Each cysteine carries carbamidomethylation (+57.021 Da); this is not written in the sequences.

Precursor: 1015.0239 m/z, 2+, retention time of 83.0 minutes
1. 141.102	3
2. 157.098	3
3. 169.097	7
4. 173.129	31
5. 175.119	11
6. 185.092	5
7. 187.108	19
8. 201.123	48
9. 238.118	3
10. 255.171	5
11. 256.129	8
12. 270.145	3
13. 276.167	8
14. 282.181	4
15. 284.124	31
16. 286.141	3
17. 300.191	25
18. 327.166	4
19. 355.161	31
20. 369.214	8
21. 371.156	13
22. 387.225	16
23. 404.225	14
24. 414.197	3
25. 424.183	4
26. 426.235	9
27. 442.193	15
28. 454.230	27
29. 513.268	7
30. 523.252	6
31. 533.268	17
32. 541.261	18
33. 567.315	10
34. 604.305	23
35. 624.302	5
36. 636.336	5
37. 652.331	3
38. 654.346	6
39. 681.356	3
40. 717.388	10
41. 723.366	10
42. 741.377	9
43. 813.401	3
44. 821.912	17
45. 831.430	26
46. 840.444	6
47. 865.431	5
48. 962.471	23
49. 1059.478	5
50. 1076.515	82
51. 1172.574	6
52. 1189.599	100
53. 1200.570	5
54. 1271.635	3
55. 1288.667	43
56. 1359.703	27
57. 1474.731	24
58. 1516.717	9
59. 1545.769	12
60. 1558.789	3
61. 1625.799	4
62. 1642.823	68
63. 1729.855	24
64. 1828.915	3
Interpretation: SLVSPADAVINMNLAEQTR - 99%
Modified residues: none | Formula: C85H145N25O30S | Calculated mass: 2028.0310 Da | Error: +1.1 ppm | Intensity explained: 88% | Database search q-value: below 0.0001 | Precursor neutral mass: 2028.033 Da | Order not fixed by the main ion series: S1-L2
Interpreted peaks:
1. 141.102	3 <internal PA-28>
2. 157.098	3 <internal SP-28>
3. 169.097	7 <internal PA>
4. 173.129	31 <a2>
5. 175.119	11 <y1>
6. 185.092	5 <internal SP>
7. 187.108	19 <internal VS>
8. 201.123	48 <b2>
9. 238.118	3 <internal SPA-18>
10. 255.171	5 <?>
11. 256.129	8 <internal SPA>
12. 270.145	3 <?>
13. 276.167	8 <y2>
14. 282.181	4 <b3-18>
15. 284.124	31 <internal PAD>
16. 286.141	3 <internal DAV>
17. 300.191	25 <b3>
18. 327.166	4 <?>
19. 355.161	31 <internal PADA>
20. 369.214	8 <b4-18>
21. 371.156	13 <internal SPAD>
22. 387.225	16 <b4>
23. 404.225	14 <y3>
24. 414.197	3 <?>
25. 424.183	4 <?>
26. 426.235	9 <?>
27. 442.193	15 <?>
28. 454.230	27 <internal PADAV>
29. 513.268	7 <?>
30. 523.252	6 <?>
31. 533.268	17 <y4>
32. 541.261	18 <?>
33. 567.315	10 <internal PADAVI>
34. 604.305	23 <y5>
35. 624.302	5 <?>
36. 636.336	5 <?>
37. 652.331	3 <b7-18>
38. 654.346	6 <?>
39. 681.356	3 <?>
40. 717.388	10 <y6>
41. 723.366	10 <b8-18>
42. 741.377	9 <b8>
43. 813.401	3 <y15-17(2+)>
44. 821.912	17 <y15(2+)>
45. 831.430	26 <y7>
46. 840.444	6 <b9>
47. 865.431	5 <y16(2+)>
48. 962.471	23 <y8>
49. 1059.478	5 <?>
50. 1076.515	82 <y9>
51. 1172.574	6 <y10-17>
52. 1189.599	100 <y10>
53. 1200.570	5 <?>
54. 1271.635	3 <y11-17>
55. 1288.667	43 <y11>
56. 1359.703	27 <y12>
57. 1474.731	24 <y13>
58. 1516.717	9 <?>
59. 1545.769	12 <y14>
60. 1558.789	3 <?>
61. 1625.799	4 <?>
62. 1642.823	68 <y15>
63. 1729.855	24 <y16>
64. 1828.915	3 <y17>

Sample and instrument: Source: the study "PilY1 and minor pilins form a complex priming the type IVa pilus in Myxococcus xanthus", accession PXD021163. The sample analysed here came from Myxococcus xanthus DK 1622. Sample conditions: strain: DK1622 derivative. The enzyme used for digestion was trypsin. Instrument used: Q Exactive.